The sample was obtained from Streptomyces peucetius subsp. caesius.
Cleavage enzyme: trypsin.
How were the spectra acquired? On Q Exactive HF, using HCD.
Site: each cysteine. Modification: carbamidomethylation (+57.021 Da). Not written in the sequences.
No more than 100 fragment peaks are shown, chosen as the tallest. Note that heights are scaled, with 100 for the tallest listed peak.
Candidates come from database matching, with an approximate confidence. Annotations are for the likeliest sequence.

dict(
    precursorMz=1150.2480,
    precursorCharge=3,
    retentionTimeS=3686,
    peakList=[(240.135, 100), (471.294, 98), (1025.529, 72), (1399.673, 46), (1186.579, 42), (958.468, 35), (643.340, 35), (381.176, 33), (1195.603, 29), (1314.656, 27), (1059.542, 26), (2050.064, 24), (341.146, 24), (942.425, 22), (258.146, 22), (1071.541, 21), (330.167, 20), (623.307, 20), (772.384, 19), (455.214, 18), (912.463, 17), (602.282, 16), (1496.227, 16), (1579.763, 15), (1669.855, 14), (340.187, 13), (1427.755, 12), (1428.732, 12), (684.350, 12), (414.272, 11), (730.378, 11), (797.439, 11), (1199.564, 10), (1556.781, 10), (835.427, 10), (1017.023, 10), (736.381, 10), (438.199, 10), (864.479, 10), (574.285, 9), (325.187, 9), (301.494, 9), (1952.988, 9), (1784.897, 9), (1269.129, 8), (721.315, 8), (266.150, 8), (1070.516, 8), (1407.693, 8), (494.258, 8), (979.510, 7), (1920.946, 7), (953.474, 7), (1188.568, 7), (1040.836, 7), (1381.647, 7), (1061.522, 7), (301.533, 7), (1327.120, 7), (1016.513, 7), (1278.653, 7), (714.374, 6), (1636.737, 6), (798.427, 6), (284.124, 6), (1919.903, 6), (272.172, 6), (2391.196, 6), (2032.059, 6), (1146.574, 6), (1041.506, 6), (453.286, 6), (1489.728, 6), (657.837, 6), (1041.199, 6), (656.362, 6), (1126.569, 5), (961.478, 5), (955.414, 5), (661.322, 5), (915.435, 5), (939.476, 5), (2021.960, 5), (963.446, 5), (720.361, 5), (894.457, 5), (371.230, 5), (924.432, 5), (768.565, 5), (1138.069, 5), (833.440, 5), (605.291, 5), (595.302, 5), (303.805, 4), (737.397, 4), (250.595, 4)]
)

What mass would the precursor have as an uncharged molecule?
(m/z − 1.00728) × 3 = 3447.722 Da.

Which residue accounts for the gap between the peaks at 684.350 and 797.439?
The spacing of 113.089 matches leucine or isoleucine (L/I), whose residue mass is 113.084.

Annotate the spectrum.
{"414.272": "y4", "471.294": "y5 +G", "643.340": "y7 +GD", "772.384": "y8 +E", "958.468": "y9 +W", "1071.541": "y10 +I", "1186.579": "y11 +D", "1314.656": "y12 +K", "657.837": "y12^2", "1427.755": "y13 +I", "714.374": "y13^2", "1556.781": "y14 +E", "1669.855": "y15 +L", "835.427": "y15^2", "1784.897": "y16 +D", "1952.988": "y18 +PA", "2050.064": "y19 +P", "1025.529": "y19^2", "1195.603": "y23^2", "1269.129": "y24^2 +F", "1496.227": "y28^2", "330.167": "b3 +SIE", "684.350": "b6 +KPE", "797.439": "b7 +I", "912.463": "b8 +D", "1059.542": "b9 +F", "1399.673": "b13", "2021.960": "b19", "1489.728": "b27^2", "2032.059": "y19-H2O", "1016.513": "y19-H2O^2", "1017.023": "y19-NH3^2", "1138.069": "y22-H2O^2", "894.457": "b8-H2O", "1041.506": "b9-H2O", "1381.647": "b13-H2O", "656.362": "a6", "240.135": "internal EK-H2O", "258.146": "internal EK", "266.150": "internal PPA", "284.124": "internal GEP", "325.187": "internal GPVA", "340.187": "internal PEI", "341.146": "internal PGGE", "371.230": "internal IEK", "381.176": "internal GEPP", "438.199": "internal PGGEP", "455.214": "internal PEID", "494.258": "internal PPADL", "602.282": "internal PEIDF", "623.307": "internal PPADLE"}

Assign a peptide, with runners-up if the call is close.
- SIEKPEIDFPGGEPPADLEIKDIWEGDGPVAK: 99%

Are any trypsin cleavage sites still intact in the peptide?
1, namely after K21.

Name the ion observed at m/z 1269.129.
The ion observed at m/z 1269.129 is y24^2. It represents the last 24 residues (FPGGEPPADLEIKDIWEGDGPVAK), charge 2+.

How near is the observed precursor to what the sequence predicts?
Error in ppm: +3.9 (calculated m/z 1150.2435).

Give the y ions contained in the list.
y4, y5, y7, y8, y9, y10, y11, y12, y13, y14, y15, y16, y18, y19, y23, y24 and y28.